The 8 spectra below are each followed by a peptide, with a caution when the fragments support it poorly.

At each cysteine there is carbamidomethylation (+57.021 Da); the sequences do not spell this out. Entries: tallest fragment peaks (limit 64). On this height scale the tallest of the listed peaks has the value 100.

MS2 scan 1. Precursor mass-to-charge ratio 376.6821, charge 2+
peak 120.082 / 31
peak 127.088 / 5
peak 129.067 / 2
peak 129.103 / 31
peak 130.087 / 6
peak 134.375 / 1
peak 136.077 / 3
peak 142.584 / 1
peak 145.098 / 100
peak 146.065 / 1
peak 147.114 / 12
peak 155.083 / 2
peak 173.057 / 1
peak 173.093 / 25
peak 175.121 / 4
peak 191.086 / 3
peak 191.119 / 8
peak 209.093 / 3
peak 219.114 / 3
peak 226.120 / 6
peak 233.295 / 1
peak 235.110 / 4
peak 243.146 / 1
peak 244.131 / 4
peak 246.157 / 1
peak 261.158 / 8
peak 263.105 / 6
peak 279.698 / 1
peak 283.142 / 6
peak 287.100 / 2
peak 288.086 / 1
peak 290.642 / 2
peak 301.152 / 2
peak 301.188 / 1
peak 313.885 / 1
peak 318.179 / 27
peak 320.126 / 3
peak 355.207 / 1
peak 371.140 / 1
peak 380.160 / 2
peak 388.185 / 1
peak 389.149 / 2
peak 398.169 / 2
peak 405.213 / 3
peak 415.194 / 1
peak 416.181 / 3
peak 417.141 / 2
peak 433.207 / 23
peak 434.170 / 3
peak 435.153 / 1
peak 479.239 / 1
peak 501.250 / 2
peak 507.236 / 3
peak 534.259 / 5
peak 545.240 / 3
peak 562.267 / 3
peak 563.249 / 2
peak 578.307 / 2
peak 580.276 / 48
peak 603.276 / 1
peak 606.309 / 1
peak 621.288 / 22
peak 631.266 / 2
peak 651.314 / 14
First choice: TAFDGNK
Confidence in the match: very likely
Molecular formula: C32H49N9O12
Intensity explained: 79%
Bonds covered: 6 of 6
From protein: Uncharacterized protein LOC113496134 (LOC113496134, A0A7E5VRY9)
Location: 42-48
Stretches of unproven order: none
Assigned peaks:
peak 120.082 / 31 = Imm-F
peak 127.088 / 5 = unassigned
peak 129.067 / 2 = unassigned
peak 129.103 / 31 = y1-H2O
peak 130.087 / 6 = y1-NH3
peak 134.375 / 1 = unassigned
peak 136.077 / 3 = unassigned
peak 142.584 / 1 = unassigned
peak 145.098 / 100 = a2
peak 146.065 / 1 = unassigned
peak 147.114 / 12 = y1
peak 155.083 / 2 = b2-H2O
peak 173.057 / 1 = int(DG)
peak 173.093 / 25 = b2
peak 175.121 / 4 = unassigned
peak 191.086 / 3 = unassigned
peak 191.119 / 8 = int(AF-CO)
peak 209.093 / 3 = unassigned
peak 219.114 / 3 = int(AF)
peak 226.120 / 6 = unassigned
peak 233.295 / 1 = unassigned
peak 235.110 / 4 = int(FD-CO)
peak 243.146 / 1 = y2-H2O
peak 244.131 / 4 = y2-NH3
peak 246.157 / 1 = unassigned
peak 261.158 / 8 = y2
peak 263.105 / 6 = int(FD)
peak 279.698 / 1 = unassigned
peak 283.142 / 6 = unassigned
peak 287.100 / 2 = int(DGN)
peak 288.086 / 1 = unassigned
peak 290.642 / 2 = y5++
peak 301.152 / 2 = y3-NH3
peak 301.188 / 1 = unassigned
peak 313.885 / 1 = unassigned
peak 318.179 / 27 = y3
peak 320.126 / 3 = int(FDG)
peak 355.207 / 1 = unassigned
peak 371.140 / 1 = unassigned
peak 380.160 / 2 = unassigned
peak 388.185 / 1 = unassigned
peak 389.149 / 2 = unassigned
peak 398.169 / 2 = unassigned
peak 405.213 / 3 = unassigned
peak 415.194 / 1 = y4-H2O
peak 416.181 / 3 = y4-NH3
peak 417.141 / 2 = unassigned
peak 433.207 / 23 = y4
peak 434.170 / 3 = int(FDGN)
peak 435.153 / 1 = unassigned
peak 479.239 / 1 = unassigned
peak 501.250 / 2 = unassigned
peak 507.236 / 3 = unassigned
peak 534.259 / 5 = unassigned
peak 545.240 / 3 = unassigned
peak 562.267 / 3 = y5-H2O
peak 563.249 / 2 = y5-NH3
peak 578.307 / 2 = unassigned
peak 580.276 / 48 = y5
peak 603.276 / 1 = unassigned
peak 606.309 / 1 = unassigned
peak 621.288 / 22 = unassigned
peak 631.266 / 2 = unassigned
peak 651.314 / 14 = y6

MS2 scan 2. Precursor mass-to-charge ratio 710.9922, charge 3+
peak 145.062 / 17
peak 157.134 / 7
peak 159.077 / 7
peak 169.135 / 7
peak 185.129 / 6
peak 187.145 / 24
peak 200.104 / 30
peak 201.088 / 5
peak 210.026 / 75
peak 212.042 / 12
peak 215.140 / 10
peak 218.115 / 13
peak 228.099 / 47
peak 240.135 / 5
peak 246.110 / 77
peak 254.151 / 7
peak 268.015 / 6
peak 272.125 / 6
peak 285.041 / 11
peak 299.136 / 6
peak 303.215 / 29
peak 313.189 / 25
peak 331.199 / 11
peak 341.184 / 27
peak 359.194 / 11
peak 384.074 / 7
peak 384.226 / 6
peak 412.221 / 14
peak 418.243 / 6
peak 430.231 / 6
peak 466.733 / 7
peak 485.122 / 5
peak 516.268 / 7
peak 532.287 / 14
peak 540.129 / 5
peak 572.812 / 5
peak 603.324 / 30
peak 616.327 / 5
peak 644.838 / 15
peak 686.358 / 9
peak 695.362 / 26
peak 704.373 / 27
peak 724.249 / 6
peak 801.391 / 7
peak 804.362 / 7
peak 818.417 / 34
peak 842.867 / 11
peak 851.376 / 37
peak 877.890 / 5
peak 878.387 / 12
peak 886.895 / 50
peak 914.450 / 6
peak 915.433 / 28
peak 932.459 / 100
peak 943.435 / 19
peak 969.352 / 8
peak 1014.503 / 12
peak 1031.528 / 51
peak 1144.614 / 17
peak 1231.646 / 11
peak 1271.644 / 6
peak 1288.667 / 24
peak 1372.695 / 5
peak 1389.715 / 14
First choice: none found

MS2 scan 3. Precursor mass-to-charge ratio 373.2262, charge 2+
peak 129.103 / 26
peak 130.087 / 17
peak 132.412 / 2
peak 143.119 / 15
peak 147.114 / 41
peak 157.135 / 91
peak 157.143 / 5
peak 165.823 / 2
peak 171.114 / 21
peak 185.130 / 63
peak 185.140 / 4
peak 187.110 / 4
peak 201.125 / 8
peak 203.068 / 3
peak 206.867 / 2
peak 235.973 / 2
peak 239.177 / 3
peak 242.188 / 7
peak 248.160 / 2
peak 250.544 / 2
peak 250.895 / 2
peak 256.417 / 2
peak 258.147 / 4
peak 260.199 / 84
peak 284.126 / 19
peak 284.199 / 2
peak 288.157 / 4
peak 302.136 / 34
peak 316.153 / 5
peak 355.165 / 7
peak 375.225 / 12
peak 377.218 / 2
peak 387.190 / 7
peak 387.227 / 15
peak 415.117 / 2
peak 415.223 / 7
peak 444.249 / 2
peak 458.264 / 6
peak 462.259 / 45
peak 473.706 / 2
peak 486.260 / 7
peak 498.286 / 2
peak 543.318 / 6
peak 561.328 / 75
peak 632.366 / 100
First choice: LAVSDIK
Confidence in the match: very likely
Molecular formula: C33H60N8O11
Intensity explained: 90%
Bonds covered: 6 of 6
From protein: Engulfment and cell motility protein 1 (LOC113497273, A0A7E5VW33)
Location: 624-630
Stretches of unproven order: none
Assigned peaks:
peak 129.103 / 26 = y1-H2O
peak 130.087 / 17 = y1-NH3
peak 132.412 / 2 = unassigned
peak 143.119 / 15 = int(AV-CO)
peak 147.114 / 41 = y1
peak 157.135 / 91 = a2
peak 157.143 / 5 = unassigned
peak 165.823 / 2 = unassigned
peak 171.114 / 21 = int(AV)
peak 185.130 / 63 = b2
peak 185.140 / 4 = unassigned
peak 187.110 / 4 = int(VS)
peak 201.125 / 8 = unassigned
peak 203.068 / 3 = int(SD)
peak 206.867 / 2 = unassigned
peak 235.973 / 2 = unassigned
peak 239.177 / 3 = unassigned
peak 242.188 / 7 = y2-H2O
peak 248.160 / 2 = unassigned
peak 250.544 / 2 = unassigned
peak 250.895 / 2 = unassigned
peak 256.417 / 2 = unassigned
peak 258.147 / 4 = int(AVS)
peak 260.199 / 84 = y2
peak 284.126 / 19 = int(VSD-H2O)
peak 284.199 / 2 = b3
peak 288.157 / 4 = unassigned
peak 302.136 / 34 = int(VSD)
peak 316.153 / 5 = int(SDI)
peak 355.165 / 7 = unassigned
peak 375.225 / 12 = y3
peak 377.218 / 2 = unassigned
peak 387.190 / 7 = unassigned
peak 387.227 / 15 = unassigned
peak 415.117 / 2 = unassigned
peak 415.223 / 7 = int(VSDI)
peak 444.249 / 2 = y4-H2O
peak 458.264 / 6 = a5
peak 462.259 / 45 = y4
peak 473.706 / 2 = unassigned
peak 486.260 / 7 = b5
peak 498.286 / 2 = unassigned
peak 543.318 / 6 = y5-H2O
peak 561.328 / 75 = y5
peak 632.366 / 100 = y6

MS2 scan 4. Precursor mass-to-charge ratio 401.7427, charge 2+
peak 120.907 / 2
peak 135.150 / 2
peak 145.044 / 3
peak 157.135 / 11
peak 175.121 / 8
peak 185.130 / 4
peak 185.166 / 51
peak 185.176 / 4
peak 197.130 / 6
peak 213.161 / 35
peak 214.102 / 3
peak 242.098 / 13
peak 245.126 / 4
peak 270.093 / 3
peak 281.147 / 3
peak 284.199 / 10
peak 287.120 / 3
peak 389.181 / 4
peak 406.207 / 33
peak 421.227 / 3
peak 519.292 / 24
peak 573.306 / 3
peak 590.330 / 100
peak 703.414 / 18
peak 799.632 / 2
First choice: unidentified

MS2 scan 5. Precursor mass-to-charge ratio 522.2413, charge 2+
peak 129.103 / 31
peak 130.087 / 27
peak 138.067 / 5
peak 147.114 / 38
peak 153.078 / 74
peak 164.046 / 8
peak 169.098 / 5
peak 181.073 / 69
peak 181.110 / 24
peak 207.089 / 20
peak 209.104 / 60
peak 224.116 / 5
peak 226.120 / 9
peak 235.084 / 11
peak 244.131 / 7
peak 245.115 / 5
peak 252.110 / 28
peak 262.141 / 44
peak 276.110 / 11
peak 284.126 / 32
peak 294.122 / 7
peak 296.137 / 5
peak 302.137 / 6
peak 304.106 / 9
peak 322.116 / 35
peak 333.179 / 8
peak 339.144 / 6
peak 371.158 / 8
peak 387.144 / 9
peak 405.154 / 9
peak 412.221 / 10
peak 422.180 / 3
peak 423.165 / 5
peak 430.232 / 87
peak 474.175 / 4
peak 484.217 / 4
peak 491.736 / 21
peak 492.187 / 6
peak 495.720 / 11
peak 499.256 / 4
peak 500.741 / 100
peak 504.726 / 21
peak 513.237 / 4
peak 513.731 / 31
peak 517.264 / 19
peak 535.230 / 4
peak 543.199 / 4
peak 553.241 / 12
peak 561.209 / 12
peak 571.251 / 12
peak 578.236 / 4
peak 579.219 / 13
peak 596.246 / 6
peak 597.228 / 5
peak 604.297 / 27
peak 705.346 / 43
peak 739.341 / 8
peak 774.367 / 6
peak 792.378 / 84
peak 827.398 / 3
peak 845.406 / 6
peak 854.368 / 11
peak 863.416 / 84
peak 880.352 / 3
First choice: HSTSNSPEGK
Confidence in the match: toss-up
Assigned peaks:
peak 129.103 / 31 = y1-H2O
peak 130.087 / 27 = y1-NH3
peak 138.067 / 5 = unassigned
peak 147.114 / 38 = y1
peak 153.078 / 74 = unassigned
peak 164.046 / 8 = unassigned
peak 169.098 / 5 = unassigned
peak 181.073 / 69 = unassigned
peak 181.110 / 24 = unassigned
peak 207.089 / 20 = b2-H2O
peak 209.104 / 60 = unassigned
peak 224.116 / 5 = unassigned
peak 226.120 / 9 = unassigned
peak 235.084 / 11 = unassigned
peak 244.131 / 7 = unassigned
peak 245.115 / 5 = unassigned
peak 252.110 / 28 = unassigned
peak 262.141 / 44 = unassigned
peak 276.110 / 11 = unassigned
peak 284.126 / 32 = int(PEG)
peak 294.122 / 7 = unassigned
peak 296.137 / 5 = unassigned
peak 302.137 / 6 = unassigned
peak 304.106 / 9 = unassigned
peak 322.116 / 35 = unassigned
peak 333.179 / 8 = y3
peak 339.144 / 6 = unassigned
peak 371.158 / 8 = int(SPEG)
peak 387.144 / 9 = unassigned
peak 405.154 / 9 = unassigned
peak 412.221 / 10 = y4-H2O
peak 422.180 / 3 = unassigned
peak 423.165 / 5 = unassigned
peak 430.232 / 87 = y4
peak 474.175 / 4 = unassigned
peak 484.217 / 4 = unassigned
peak 491.736 / 21 = unassigned
peak 492.187 / 6 = unassigned
peak 495.720 / 11 = unassigned
peak 499.256 / 4 = y5-H2O
peak 500.741 / 100 = unassigned
peak 504.726 / 21 = unassigned
peak 513.237 / 4 = precursor-H2O++
peak 513.731 / 31 = precursor-NH3++
peak 517.264 / 19 = y5
peak 535.230 / 4 = unassigned
peak 543.199 / 4 = unassigned
peak 553.241 / 12 = unassigned
peak 561.209 / 12 = unassigned
peak 571.251 / 12 = unassigned
peak 578.236 / 4 = unassigned
peak 579.219 / 13 = unassigned
peak 596.246 / 6 = b6-H2O
peak 597.228 / 5 = b6-NH3
peak 604.297 / 27 = unassigned
peak 705.346 / 43 = unassigned
peak 739.341 / 8 = unassigned
peak 774.367 / 6 = unassigned
peak 792.378 / 84 = unassigned
peak 827.398 / 3 = unassigned
peak 845.406 / 6 = unassigned
peak 854.368 / 11 = unassigned
peak 863.416 / 84 = unassigned
peak 880.352 / 3 = b9-NH3

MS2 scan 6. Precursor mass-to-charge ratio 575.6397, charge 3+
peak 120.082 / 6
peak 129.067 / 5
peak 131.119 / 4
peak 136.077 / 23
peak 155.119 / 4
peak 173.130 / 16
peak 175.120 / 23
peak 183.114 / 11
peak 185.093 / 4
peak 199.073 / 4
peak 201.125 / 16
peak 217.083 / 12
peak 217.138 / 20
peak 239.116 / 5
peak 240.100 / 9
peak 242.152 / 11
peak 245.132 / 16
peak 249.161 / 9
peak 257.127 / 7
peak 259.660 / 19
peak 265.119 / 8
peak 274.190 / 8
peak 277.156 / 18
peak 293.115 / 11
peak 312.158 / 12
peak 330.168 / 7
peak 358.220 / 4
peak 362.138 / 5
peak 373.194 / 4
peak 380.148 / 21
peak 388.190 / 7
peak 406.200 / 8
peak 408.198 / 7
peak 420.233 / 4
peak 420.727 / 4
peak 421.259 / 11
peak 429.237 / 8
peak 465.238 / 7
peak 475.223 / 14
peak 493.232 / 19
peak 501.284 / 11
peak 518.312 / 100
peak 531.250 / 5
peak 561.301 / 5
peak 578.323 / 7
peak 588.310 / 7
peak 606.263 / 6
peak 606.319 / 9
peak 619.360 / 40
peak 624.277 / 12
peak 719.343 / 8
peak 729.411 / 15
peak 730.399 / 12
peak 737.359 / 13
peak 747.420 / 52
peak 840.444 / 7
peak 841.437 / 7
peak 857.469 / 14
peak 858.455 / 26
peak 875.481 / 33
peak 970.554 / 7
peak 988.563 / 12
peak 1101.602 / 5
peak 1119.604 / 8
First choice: unassigned

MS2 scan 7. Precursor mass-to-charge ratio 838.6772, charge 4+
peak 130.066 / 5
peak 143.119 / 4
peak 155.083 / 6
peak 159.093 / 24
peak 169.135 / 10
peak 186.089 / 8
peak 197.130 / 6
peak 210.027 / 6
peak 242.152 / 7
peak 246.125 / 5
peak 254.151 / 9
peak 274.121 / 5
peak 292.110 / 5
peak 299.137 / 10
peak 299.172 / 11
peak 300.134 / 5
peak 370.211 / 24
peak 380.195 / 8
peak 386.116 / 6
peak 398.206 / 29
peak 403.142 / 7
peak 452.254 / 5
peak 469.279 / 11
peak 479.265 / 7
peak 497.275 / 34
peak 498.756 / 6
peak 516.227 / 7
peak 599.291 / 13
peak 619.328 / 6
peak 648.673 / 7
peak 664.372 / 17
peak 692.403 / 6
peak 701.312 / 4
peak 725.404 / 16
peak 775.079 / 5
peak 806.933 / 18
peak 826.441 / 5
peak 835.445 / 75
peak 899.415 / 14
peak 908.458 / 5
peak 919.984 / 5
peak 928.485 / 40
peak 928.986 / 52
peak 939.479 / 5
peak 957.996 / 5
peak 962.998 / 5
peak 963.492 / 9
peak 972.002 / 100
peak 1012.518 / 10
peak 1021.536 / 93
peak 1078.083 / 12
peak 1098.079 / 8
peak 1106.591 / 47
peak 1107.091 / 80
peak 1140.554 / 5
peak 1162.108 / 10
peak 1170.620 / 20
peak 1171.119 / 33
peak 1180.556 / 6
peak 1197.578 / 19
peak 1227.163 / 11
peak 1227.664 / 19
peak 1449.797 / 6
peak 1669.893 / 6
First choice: unknown

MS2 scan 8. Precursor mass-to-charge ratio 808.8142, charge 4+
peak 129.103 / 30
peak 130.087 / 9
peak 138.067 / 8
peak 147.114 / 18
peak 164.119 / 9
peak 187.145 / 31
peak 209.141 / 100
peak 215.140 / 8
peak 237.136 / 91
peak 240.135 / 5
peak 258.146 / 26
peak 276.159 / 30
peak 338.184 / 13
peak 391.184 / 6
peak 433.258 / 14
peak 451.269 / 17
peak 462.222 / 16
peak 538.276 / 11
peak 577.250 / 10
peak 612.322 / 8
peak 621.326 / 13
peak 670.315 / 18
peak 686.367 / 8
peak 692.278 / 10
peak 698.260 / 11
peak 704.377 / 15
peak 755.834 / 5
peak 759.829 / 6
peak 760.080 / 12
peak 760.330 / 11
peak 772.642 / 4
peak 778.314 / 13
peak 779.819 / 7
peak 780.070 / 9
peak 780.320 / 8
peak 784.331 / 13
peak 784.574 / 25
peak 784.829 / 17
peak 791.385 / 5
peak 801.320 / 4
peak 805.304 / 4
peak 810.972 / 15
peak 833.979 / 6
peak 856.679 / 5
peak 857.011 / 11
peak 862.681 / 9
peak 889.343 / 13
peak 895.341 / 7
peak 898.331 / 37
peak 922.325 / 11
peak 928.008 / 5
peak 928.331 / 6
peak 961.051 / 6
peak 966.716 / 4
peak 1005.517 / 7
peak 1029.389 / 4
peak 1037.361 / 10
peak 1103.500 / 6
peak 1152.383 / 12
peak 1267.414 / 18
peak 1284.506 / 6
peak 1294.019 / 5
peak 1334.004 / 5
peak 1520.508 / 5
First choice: unassigned

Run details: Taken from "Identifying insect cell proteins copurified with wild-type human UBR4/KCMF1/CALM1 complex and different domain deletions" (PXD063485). The sample comes from Trichoplusia ni. Sample conditions: strain: High Five cells; material: purified recombinant human UBR4/KCMF1/CALM1 complex with copurified insect proteins; extract: HisTrap affinity and size-exclusion purification. Digest: trypsin. The measurements used Orbitrap Exploris 480 as the mass spectrometer and HCD for fragmentation.